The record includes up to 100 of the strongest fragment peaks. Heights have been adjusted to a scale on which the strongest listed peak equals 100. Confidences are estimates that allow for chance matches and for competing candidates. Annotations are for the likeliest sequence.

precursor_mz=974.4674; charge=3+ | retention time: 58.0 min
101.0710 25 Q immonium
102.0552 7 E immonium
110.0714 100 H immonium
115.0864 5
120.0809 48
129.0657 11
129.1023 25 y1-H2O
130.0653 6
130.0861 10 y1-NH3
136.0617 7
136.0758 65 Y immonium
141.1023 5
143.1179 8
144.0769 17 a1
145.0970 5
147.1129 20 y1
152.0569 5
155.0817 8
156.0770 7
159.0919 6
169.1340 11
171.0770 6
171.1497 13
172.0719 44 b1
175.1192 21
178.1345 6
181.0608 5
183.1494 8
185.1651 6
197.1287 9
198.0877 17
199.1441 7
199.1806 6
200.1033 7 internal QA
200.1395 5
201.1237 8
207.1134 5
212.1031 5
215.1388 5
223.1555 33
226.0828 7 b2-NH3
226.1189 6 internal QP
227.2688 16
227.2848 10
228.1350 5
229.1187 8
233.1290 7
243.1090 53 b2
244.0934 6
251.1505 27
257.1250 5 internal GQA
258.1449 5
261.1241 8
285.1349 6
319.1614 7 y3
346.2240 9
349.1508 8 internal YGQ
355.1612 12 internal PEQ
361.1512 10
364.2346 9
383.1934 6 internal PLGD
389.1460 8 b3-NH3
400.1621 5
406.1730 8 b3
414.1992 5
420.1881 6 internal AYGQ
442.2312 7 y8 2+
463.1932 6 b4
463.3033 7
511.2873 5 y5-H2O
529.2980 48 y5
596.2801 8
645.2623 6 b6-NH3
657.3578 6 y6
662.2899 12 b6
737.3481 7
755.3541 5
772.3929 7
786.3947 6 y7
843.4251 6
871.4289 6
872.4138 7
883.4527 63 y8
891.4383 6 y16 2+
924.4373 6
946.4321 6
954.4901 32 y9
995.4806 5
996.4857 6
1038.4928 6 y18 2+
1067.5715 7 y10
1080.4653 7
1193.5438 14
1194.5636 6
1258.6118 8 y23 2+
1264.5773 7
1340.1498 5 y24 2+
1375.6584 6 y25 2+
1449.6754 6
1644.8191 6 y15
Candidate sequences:
  [Carbamyl]-QAYGQALAMYHGQTYQIAPEQPLGDK - high, 90%
Modifications: carbamylation on the N-terminus
Cleavages seen: 16 of 25
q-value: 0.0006
Measured neutral mass: 2920.380 Da
Order not fixed by the main ion series: Q5-A6, L7-A8, M9-Y10, G12-Q16, P22-L23, G24-D25

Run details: The protein sample was treated with trypsin for digestion. Precursors were fragmented using HCD.